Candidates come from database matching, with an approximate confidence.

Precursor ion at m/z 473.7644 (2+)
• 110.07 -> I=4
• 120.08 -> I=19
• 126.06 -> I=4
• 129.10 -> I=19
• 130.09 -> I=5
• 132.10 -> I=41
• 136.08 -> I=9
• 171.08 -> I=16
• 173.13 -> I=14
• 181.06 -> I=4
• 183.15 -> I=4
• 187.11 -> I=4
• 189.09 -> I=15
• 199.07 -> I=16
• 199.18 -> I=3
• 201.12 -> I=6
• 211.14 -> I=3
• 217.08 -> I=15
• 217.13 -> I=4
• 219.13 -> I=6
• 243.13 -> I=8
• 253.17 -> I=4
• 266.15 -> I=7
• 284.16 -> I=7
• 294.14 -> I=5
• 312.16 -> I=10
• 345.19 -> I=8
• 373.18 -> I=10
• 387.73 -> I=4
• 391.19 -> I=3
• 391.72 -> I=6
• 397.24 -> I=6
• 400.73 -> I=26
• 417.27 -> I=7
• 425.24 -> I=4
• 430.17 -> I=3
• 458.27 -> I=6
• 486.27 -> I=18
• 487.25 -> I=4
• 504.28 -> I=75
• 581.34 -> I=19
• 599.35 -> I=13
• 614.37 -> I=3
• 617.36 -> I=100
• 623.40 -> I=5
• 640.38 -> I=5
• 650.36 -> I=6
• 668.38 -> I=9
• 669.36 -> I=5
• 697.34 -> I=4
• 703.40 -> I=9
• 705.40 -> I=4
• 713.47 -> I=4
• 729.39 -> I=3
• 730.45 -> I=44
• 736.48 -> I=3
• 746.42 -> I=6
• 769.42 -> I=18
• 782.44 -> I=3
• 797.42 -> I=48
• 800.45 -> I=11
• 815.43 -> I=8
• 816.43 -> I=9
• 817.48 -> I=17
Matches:
1. ESIIRSEL | 0.99
Modifications: none; Calculated monoisotopic mass: 945.5131 Da; Bond coverage: 6 of 7; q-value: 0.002; Neutral mass: 945.514 Da; Stretches of unproven order: S6-E7
Annotation: 132.10 [y1], 173.13 [int(SI-CO)], 189.09 [a2], 199.07 [b2-H2O], 201.12 [int(SI)], 217.08 [b2], 243.13 [y2-H2O], 312.16 [b3-H2O], 373.18 [int(RSE)], 400.73 [y7-NH3 2+], 425.24 [b4-H2O], 486.27 [y4-H2O], 487.25 [y4-NH3], 504.28 [y4], 581.34 [b5-H2O], 599.35 [b5], 617.36 [y5], 668.38 [b6-H2O], 669.36 [b6-NH3], 730.45 [y6], 797.42 [b7-H2O], 800.45 [y7-NH3], 815.43 [b7], 817.48 [y7]

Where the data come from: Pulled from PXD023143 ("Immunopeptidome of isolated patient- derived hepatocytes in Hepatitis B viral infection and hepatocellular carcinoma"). Organism of origin: Homo sapiens. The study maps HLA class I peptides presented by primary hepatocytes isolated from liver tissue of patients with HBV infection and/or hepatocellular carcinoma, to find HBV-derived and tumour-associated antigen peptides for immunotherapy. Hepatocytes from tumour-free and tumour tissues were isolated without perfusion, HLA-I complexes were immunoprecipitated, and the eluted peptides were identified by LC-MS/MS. HLA-I immunoprecipitation from isolated hepatocytes; peptides eluted with 0.15% TFA, 10 kDa filtered, C18/HLB desalted; nanoLC (50 cm C18, 2 h gradient) on Orbitrap Fusion Lumos, positive mode, DDA with HCD fragmentation. The sample: extract: HLA-I bound peptides (immunoprecipitation). The peptides were measured without protease digestion. For these measurements the instrument was Orbitrap Fusion Lumos and fragmentation was done by HCD.